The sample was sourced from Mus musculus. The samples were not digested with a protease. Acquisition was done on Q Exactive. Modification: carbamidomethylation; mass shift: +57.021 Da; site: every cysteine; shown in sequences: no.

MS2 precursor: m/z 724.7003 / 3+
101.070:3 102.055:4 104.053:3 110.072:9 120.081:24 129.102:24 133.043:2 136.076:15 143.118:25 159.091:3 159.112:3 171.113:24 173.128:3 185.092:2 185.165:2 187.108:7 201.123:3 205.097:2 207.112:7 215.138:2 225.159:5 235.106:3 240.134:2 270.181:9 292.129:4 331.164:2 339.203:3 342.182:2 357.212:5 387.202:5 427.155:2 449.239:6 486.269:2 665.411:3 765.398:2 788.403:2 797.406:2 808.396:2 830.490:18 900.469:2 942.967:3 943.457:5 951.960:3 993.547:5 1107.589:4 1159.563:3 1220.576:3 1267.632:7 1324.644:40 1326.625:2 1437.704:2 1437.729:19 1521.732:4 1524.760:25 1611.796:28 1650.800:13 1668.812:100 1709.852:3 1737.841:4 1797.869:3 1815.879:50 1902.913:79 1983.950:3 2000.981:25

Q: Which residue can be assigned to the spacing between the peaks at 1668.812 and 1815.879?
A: The separation is 147.067, consistent with phenylalanine (F) at residue mass 147.068.

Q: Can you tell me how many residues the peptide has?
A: 20 residues in total.

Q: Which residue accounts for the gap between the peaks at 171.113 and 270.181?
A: The match is valine (V): gap 99.068, residue mass 99.068.

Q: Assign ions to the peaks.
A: 120.081 is immonium F; 133.043 is immonium C(cam); 136.076 is immonium Y; 143.118 is a2+; 159.112 is internal VS-CO; 171.113 is b2+; 173.128 is internal SL-CO; 185.092 is internal PS; 187.108 is internal VS; 201.123 is internal SL; 205.097 is internal FG; 207.112 is internal SF-CO; 235.106 is internal SF; 270.181 is b3+; 292.129 is internal SFG; 339.203 is b4-H2O+; 357.212 is b4+; 449.239 is y4+; 486.269 is b5-H2O+; 665.411 is internal PRKPSV; 830.490 is y7+; 951.960 is y17++; 993.547 is y8+; 1107.589 is y9+; 1267.632 is y10+; 1324.644 is y11+; 1437.729 is y12+; 1524.760 is y13+; 1611.796 is y14+; 1650.800 is y15-H2O+; 1668.812 is y15+; 1797.869 is y16-H2O+; 1815.879 is y16+; 1902.913 is y17+

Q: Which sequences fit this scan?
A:
1. GIVSFGSSLGCNYPRKPSVF | 99%